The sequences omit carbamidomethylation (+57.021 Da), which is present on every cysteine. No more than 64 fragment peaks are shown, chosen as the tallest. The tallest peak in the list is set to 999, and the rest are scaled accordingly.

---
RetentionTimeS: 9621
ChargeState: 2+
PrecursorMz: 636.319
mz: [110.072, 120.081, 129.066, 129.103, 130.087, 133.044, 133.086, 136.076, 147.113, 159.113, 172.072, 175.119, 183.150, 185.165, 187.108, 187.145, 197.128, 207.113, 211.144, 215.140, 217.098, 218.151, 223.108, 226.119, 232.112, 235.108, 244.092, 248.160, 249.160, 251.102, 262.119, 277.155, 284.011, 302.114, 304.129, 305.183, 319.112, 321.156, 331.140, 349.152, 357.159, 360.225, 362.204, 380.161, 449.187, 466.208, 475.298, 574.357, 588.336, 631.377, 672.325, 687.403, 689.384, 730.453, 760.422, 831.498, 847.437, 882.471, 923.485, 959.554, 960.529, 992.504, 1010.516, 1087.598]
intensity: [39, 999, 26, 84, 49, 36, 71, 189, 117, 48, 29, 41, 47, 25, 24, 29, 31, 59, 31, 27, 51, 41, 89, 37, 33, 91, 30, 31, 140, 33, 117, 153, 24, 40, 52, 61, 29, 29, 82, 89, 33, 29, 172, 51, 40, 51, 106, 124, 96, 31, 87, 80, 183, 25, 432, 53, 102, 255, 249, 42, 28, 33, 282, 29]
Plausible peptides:
#1 GGFSYADVLGSAK: near certain, 99%
PTMs: none; Share of listed intensity explained: 62%; Cleavages seen: 9 of 12; Source protein: Phosphoribosylformylglycinamidine synthase (PFAS, O15067); Location: 1115-1127
Peak assignments: {"147.113": "y1 +K", "218.151": "y2 +A", "305.183": "y3 +S", "362.204": "y4 +G", "574.357": "y6 +VL", "689.384": "y7 +D", "760.422": "y8 +A", "923.485": "y9 +Y", "1010.516": "y10 +S", "262.119": "b3 +GGF", "349.152": "b4 +S", "129.103": "y1-H2O", "130.087": "y1-NH3", "992.504": "y10-H2O", "331.140": "b4-H2O", "321.156": "a4", "207.113": "internal FS-CO", "217.098": "internal FS-H2O", "223.108": "internal SY-CO", "235.108": "internal FS", "251.102": "internal SY", "120.081": "imm. F", "136.076": "imm. Y"}

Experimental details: Biological source: Homo sapiens. Recorded for this sample: strain: HEK293T; material: cells; method: Q Exactive, data-dependent MS/MS. MS/MS fragmentation: HCD.